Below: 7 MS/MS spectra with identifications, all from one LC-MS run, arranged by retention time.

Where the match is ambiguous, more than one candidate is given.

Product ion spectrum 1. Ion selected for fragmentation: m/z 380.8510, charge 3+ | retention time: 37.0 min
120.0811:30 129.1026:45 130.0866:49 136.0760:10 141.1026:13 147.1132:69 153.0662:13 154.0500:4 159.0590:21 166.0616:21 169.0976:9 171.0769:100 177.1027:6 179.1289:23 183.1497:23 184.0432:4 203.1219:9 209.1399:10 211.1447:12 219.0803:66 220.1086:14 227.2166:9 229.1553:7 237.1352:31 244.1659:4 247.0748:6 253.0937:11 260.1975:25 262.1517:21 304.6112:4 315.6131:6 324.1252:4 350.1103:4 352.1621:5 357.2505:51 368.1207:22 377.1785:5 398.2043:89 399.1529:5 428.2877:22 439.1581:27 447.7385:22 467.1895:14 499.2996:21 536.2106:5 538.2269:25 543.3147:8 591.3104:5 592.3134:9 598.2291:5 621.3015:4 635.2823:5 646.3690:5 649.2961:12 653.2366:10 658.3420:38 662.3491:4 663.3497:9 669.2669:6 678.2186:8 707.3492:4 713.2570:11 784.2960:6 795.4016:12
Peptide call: DMVHDDAPLK
Certainty: 99%
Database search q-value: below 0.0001; Neutral mass: 1139.531 Da
Fragment matches: 129.1026 -> y1-18 | 130.0866 -> y1-17 | 141.1026 -> int. AP-28 | 147.1132 -> y1 | 169.0976 -> int. AP | 179.1289 -> y3^2 | 183.1497 -> int. PL-28 | 209.1399 -> int. VH-28 | 211.1447 -> int. PL | 219.0803 -> a2 | 237.1352 -> int. VH | 247.0748 -> b2 | 253.0937 -> int. HD | 260.1975 -> y2 | 352.1621 -> int. VHD | 357.2505 -> y3 | 368.1207 -> int. HDD | 398.2043 -> y7^2 | 399.1529 -> int. DDAP | 428.2877 -> y4 | 439.1581 -> int. HDDA | 447.7385 -> y8^2 | 467.1895 -> int. VHDD | 543.3147 -> y5 | 598.2291 -> b5 | 658.3420 -> y6 | 713.2570 -> b6 | 784.2960 -> b7 | 795.4016 -> y7

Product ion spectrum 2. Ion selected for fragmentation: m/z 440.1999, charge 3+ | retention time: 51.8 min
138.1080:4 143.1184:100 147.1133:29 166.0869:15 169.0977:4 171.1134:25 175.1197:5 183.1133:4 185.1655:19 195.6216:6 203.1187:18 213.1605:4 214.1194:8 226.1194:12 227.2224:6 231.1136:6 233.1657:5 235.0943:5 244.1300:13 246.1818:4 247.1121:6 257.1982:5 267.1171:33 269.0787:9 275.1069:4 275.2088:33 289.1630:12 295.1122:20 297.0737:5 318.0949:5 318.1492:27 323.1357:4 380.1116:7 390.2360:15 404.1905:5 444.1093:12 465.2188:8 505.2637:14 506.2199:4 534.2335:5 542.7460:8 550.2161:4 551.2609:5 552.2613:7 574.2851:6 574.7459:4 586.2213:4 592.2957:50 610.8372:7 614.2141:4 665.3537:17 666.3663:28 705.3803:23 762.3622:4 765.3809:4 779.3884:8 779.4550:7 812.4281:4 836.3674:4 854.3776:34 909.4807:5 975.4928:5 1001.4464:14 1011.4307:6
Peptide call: AVM[+15.9949]FC[+45.9877]LSDDKK
Certainty: 90%
Neutral mass: 1317.578 Da
Fragment matches: 138.1080 -> y2^2 | 143.1184 -> a2 | 147.1133 -> y1 | 171.1134 -> b2 | 195.6216 -> y3^2 | 244.1300 -> y4-18^2 | 247.1121 -> int. VM[+15.9949] | 257.1982 -> y2-18 | 267.1171 -> int. M[+15.9949]F-28 | 269.0787 -> int. FC[+45.9877]-28 | 275.2088 -> y2 | 295.1122 -> int. M[+15.9949]F | 297.0737 -> int. FC[+45.9877] | 318.0949 -> int. SDD | 318.1492 -> b3 | 390.2360 -> y3 | 444.1093 -> int. M[+15.9949]FC[+45.9877] | 465.2188 -> b4 | 505.2637 -> y4 | 542.7460 -> y9-64^2 | 550.2161 -> b5-64 | 574.2851 -> y5-18 | 574.7459 -> y9^2 | 586.2213 -> a5 | 592.2957 -> y5 | 614.2141 -> b5 | 705.3803 -> y6 | 836.3674 -> y7-18 | 854.3776 -> y7 | 1001.4464 -> y8

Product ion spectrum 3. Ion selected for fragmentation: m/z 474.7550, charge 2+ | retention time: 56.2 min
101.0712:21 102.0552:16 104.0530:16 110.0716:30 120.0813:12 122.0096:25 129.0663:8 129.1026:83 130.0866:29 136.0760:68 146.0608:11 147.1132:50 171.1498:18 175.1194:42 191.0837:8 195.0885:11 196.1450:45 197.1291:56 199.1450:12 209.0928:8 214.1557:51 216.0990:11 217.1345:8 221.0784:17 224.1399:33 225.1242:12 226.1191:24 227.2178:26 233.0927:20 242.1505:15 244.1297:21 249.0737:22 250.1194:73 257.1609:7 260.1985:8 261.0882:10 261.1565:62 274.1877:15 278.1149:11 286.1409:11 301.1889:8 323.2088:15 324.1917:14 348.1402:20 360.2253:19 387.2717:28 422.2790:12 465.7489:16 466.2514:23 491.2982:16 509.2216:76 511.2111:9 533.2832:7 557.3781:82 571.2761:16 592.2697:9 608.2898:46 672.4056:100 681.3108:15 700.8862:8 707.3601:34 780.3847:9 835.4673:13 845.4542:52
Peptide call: QLVVC[+45.9877]VNK
Certainty: 90%
Neutral mass: 947.495 Da
Fragment matches: 101.0712 -> a1 | 129.1026 -> y1-18 | 130.0866 -> y1-17 | 147.1132 -> y1 | 214.1557 -> a2 | 224.1399 -> b2-18 | 225.1242 -> b2-17 | 242.1505 -> b2 | 244.1297 -> y2-17 | 261.1565 -> y2 | 323.2088 -> b3-18 | 324.1917 -> b3-17 | 348.1402 -> int. VVC[+45.9877] | 360.2253 -> y3 | 422.2790 -> b4-18 | 465.7489 -> parent-18^2 | 509.2216 -> y4 | 571.2761 -> b5-18 | 608.2898 -> y5 | 707.3601 -> y6

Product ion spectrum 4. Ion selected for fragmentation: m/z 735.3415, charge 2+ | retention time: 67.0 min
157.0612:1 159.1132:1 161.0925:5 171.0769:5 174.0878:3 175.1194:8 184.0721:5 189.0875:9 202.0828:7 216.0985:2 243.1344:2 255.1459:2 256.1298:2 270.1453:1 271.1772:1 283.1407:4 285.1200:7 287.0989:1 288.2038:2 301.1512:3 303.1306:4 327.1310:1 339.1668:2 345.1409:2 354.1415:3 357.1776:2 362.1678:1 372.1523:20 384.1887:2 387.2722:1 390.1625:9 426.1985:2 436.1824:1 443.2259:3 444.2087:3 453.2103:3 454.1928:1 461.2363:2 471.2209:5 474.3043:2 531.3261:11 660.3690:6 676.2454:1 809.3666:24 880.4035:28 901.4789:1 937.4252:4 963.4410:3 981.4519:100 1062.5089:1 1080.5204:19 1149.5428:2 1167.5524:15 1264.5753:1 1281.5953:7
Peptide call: STNSVTAC[+45.9877]EGSVLR
Certainty: 90%
Neutral mass: 1468.668 Da
Fragment matches: 161.0925 -> a2 | 171.0769 -> b2-18 | 174.0878 -> int. NS-28 | 175.1194 -> y1 | 184.0721 -> int. NS-18 | 189.0875 -> b2 | 202.0828 -> int. NS | 216.0985 -> int. TN | 271.1772 -> y2-17 | 283.1407 -> int. NSV-18 | 285.1200 -> b3-18 | 288.2038 -> y2 | 301.1512 -> int. NSV | 303.1306 -> b3 | 362.1678 -> a4 | 372.1523 -> b4-18 | 387.2722 -> y3 | 390.1625 -> b4 | 471.2209 -> b5-18 | 474.3043 -> y4 | 531.3261 -> y5 | 660.3690 -> y6 | 809.3666 -> y7 | 880.4035 -> y8 | 963.4410 -> y9-18 | 981.4519 -> y9 | 1062.5089 -> y10-18 | 1080.5204 -> y10 | 1149.5428 -> y11-18 | 1167.5524 -> y11 | 1264.5753 -> y12-17 | 1281.5953 -> y12

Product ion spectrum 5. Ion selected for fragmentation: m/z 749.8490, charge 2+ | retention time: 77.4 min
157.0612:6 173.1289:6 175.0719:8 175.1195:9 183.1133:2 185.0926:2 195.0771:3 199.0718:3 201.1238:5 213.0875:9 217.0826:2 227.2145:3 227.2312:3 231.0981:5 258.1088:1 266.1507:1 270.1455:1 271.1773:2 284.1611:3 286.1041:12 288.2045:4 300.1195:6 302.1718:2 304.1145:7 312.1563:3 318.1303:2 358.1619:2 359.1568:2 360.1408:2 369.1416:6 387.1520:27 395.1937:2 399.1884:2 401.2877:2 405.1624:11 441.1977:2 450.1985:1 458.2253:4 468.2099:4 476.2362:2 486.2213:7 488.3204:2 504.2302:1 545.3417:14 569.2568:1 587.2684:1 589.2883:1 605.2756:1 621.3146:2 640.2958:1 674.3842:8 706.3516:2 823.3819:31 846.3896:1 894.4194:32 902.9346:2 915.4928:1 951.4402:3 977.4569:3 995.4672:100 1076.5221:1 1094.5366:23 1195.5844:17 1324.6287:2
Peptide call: SSETVTAC[+45.9877]EGSILR
Certainty: 90%
Neutral mass: 1497.683 Da
Fragment matches: 157.0612 -> b2-18 | 173.1289 -> int. TV-28 | 175.0719 -> b2 | 175.1195 -> y1 | 183.1133 -> int. TV-18 | 199.0718 -> int. SE-18 | 201.1238 -> int. TV | 213.0875 -> int. ET-18 | 217.0826 -> int. SE | 231.0981 -> int. ET | 271.1773 -> y2-17 | 284.1611 -> int. TVT-18 | 286.1041 -> b3-18 | 288.2045 -> y2 | 300.1195 -> int. SET-18 | 302.1718 -> int. TVT | 304.1145 -> b3 | 318.1303 -> int. SET | 387.1520 -> b4-18 | 401.2877 -> y3 | 405.1624 -> b4 | 476.2362 -> a5 | 486.2213 -> b5-18 | 488.3204 -> y4 | 504.2302 -> b5 | 545.3417 -> y5 | 587.2684 -> b6-18 | 589.2883 -> y11-18^2 | 605.2756 -> b6 | 674.3842 -> y6 | 823.3819 -> y7 | 894.4194 -> y8 | 977.4569 -> y9-18 | 995.4672 -> y9 | 1076.5221 -> y10-18 | 1094.5366 -> y10 | 1195.5844 -> y11 | 1324.6287 -> y12

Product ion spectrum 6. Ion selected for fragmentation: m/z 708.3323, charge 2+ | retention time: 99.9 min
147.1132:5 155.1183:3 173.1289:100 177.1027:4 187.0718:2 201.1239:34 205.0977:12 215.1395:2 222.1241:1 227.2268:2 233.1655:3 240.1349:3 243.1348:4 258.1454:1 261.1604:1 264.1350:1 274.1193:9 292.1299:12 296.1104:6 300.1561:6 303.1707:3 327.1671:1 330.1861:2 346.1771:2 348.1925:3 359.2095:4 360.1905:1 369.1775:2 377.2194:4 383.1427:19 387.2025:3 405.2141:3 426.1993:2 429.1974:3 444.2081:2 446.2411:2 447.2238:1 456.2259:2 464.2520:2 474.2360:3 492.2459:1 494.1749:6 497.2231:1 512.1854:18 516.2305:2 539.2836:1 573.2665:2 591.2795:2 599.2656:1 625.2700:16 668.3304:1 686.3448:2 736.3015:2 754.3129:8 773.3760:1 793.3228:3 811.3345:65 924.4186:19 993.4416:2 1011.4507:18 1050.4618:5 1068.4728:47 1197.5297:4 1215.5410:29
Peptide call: SLFGSIGEIESC[+45.9877]K
Certainty: 90%
Neutral mass: 1414.650 Da
Fragment matches: 147.1132 -> y1 | 173.1289 -> a2 | 177.1027 -> int. FG-28 | 187.0718 -> int. GE | 201.1239 -> b2 | 205.0977 -> int. FG | 215.1395 -> int. EI-28 | 233.1655 -> int. LF-28 | 240.1349 -> int. GSI-18 | 243.1348 -> int. EI | 258.1454 -> int. GSI | 261.1604 -> int. LF | 274.1193 -> int. FGS-18 | 292.1299 -> int. FGS | 296.1104 -> y2 | 300.1561 -> int. IGE | 348.1925 -> b3 | 377.2194 -> a4 | 383.1427 -> y3 | 387.2025 -> b4-18 | 405.2141 -> b4 | 429.1974 -> int. GEIE | 464.2520 -> a5 | 474.2360 -> b5-18 | 492.2459 -> b5 | 494.1749 -> y4-18 | 497.2231 -> y9-18^2 | 512.1854 -> y4 | 599.2656 -> y11-18^2 | 625.2700 -> y5 | 736.3015 -> y6-18 | 754.3129 -> y6 | 793.3228 -> y7-18 | 811.3345 -> y7 | 924.4186 -> y8 | 993.4416 -> y9-18 | 1011.4507 -> y9 | 1050.4618 -> y10-18 | 1068.4728 -> y10 | 1197.5297 -> y11-18 | 1215.5410 -> y11

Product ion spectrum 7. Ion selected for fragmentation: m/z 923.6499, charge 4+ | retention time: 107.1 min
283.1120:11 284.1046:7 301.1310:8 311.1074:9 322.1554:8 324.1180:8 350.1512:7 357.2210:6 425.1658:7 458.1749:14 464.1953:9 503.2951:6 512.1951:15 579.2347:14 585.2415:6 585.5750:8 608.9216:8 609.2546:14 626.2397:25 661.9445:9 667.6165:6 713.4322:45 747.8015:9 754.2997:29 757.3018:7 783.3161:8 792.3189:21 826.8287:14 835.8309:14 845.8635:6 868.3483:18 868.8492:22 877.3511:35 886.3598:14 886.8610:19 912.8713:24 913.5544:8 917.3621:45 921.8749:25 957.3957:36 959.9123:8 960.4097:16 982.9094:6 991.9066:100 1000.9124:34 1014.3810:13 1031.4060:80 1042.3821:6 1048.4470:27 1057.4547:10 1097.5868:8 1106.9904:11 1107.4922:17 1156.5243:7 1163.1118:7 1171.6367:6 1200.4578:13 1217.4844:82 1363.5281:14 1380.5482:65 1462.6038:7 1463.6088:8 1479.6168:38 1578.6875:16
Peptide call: M[+15.9949]YFLTAHHC[+45.9877]GMGTASTAASIVVYWNYQNSTC[+45.9877]R
Certainty: 90%
Neutral mass: 3690.570 Da
Fragment matches: 283.1120 -> a2 | 301.1310 -> int. WN | 311.1074 -> b2 | 322.1554 -> int. YW-28 | 324.1180 -> y2 | 350.1512 -> int. YW | 425.1658 -> y3 | 458.1749 -> b3 | 464.1953 -> int. YWN | 512.1951 -> y4 | 626.2397 -> y5 | 667.6165 -> b19^3 | 747.8015 -> b13-18^2 | 754.2997 -> y6 | 783.3161 -> b14-18^2 | 792.3189 -> b14^2 | 826.8287 -> b15-18^2 | 835.8309 -> b15^2 | 877.3511 -> b16-18^2 | 886.3598 -> b16^2 | 886.8610 -> b16^2 isotope | 912.8713 -> b17-18^2 | 917.3621 -> y7 | 921.8749 -> b17^2 | 957.3957 -> b18^2 | 991.9066 -> b19-18^2 | 1000.9124 -> b19^2 | 1014.3810 -> y8-17 | 1031.4060 -> y8 | 1048.4470 -> b20-18^2 | 1057.4547 -> b20^2 | 1106.9904 -> b21^2 | 1107.4922 -> b21^2 isotope | 1156.5243 -> b22^2 | 1200.4578 -> y9-17 | 1217.4844 -> y9 | 1363.5281 -> y10-17 | 1380.5482 -> y10 | 1462.6038 -> y11-17 | 1463.6088 -> y11-17 isotope | 1479.6168 -> y11 | 1578.6875 -> y12

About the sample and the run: The sample is from Danio rerio. Protein digestion was performed with trypsin. Peptides were fragmented with HCD.